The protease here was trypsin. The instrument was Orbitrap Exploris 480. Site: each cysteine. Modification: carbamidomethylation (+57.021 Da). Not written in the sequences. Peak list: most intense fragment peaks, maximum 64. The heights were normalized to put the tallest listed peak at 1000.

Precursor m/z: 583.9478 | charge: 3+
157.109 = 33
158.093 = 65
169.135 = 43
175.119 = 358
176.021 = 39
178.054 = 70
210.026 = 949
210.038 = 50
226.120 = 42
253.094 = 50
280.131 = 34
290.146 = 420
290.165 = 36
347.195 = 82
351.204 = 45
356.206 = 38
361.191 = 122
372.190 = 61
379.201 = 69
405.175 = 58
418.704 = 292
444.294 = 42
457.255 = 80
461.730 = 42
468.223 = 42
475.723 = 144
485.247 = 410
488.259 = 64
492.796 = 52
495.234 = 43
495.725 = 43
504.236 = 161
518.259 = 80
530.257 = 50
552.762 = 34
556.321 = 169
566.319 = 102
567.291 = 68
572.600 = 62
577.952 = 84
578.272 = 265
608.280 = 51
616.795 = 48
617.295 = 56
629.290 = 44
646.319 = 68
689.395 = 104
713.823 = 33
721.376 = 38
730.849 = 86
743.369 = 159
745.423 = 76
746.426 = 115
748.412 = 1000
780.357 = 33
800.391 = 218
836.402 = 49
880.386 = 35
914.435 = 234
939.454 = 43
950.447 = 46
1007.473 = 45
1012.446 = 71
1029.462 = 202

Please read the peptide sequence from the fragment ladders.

Precursor m/z = 583.9478, charge = 3+, neutral mass = 1748.822 Da.

y series, C-terminal end first, starting from the mass of water plus a proton (19.018):
y1 175.119: +156.101 = R
y2 290.146: +115.027 = D
y3 405.175: +115.029 = D
y4 518.259: +113.084 = L/I
y5 646.319: +128.060 = Q
y6 743.369: +97.050 = P
y7 800.391: +57.022 = G
y8 914.435: +114.044 = N
y9 1029.462: +115.027 = D
The whole peptide (MH+) lies 720.37 above the last y ion, matching a gap that this step does not resolve

Take a proton (1.007) as the start and read the b series from the N-terminus:
b? 356.206: +355.199 = a gap that this step does not resolve
b? 485.247: +129.041 = E
b? 721.376: +236.129 = a gap consistent with H + V
b? 836.402: +115.026 = D
b? 950.447: +114.045 = N
b? 1007.473: +57.026 = G

From these steps alone: [355.199 Da]E[236.129 Da]DNGPQLDDR. Any L could be I.

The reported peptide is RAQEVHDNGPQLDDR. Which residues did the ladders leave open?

- RAQ: calculated 355.197, observed 355.199
- VH: calculated 236.127, observed 236.129
The whole peptide comes to 1748.819 Da, against 1748.822 measured.

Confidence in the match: confident
Assigned peaks: 175.119 is y1+ +R; 290.146 is y2+ +D; 405.175 is y3+ +D; 518.259 is y4+ +L; 646.319 is y5+ +Q; 743.369 is y6+ +P; 372.190 is y6++; 800.391 is y7+ +G; 914.435 is y8+ +N; 1029.462 is y9+ +D; 356.206 is b3+ +RAQ; 485.247 is b4+ +E; 721.376 is b6+ +VH; 361.191 is b6++; 836.402 is b7+ +D; 418.704 is b7++; 950.447 is b8+ +N; 475.723 is b8++; 1007.473 is b9+ +G; 504.236 is b9++; 552.762 is b10++ +P; 616.795 is b11++ +Q; 730.849 is b13++ +LD; 157.109 is y1-H2O+; 158.093 is y1-NH3+; 629.290 is y5-NH3+; 1012.446 is y9-NH3+; 468.223 is b4-NH3+; 567.291 is b5-NH3+; 495.234 is b9-H2O++; 495.725 is b9-NH3++; 608.280 is b11-NH3++; 457.255 is a4+; 577.952 is precursor-H2O+++; 578.272 is precursor-NH3+++; 226.120 is internal PQ; 253.094 is internal HD; 617.295 is b11++ isotope